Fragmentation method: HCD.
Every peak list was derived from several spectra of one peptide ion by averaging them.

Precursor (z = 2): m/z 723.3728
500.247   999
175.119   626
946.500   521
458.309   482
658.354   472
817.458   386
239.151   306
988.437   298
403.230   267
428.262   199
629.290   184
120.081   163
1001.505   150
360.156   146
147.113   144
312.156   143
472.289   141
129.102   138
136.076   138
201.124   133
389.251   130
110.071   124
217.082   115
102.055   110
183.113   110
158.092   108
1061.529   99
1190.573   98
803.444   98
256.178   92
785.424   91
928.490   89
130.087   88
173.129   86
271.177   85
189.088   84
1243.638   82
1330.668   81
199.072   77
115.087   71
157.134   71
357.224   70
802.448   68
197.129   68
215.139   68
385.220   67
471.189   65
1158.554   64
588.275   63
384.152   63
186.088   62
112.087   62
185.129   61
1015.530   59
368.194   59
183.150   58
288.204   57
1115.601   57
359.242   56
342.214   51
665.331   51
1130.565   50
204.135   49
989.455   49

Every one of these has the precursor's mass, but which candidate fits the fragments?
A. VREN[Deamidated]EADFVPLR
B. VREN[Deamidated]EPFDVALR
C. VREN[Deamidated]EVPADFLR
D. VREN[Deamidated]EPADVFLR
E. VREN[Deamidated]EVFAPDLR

B fits best.

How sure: high, 99%
What each peak is:
mz,ion
175.12,y1
288.20,y2
359.24,y3
458.31,y4
817.46,y7
946.50,y8
1061.53,y9
1190.57,y10
256.18,b2
385.22,b3
500.25,b4
629.29,b5
988.44,b8
1158.55,b10
158.09,y1-NH3
271.18,y2-NH3
342.21,y3-NH3
928.49,y8-H2O
665.33,y11-NH3²⁺
239.15,b2-NH3
368.19,b3-NH3
357.22,a3
1130.57,a10
157.13,int. AL-CO
185.13,int. AL
360.16,int. PFD
102.06,Imm-E
112.09,Imm-R-NH3
120.08,Imm-F
989.46,b8 13C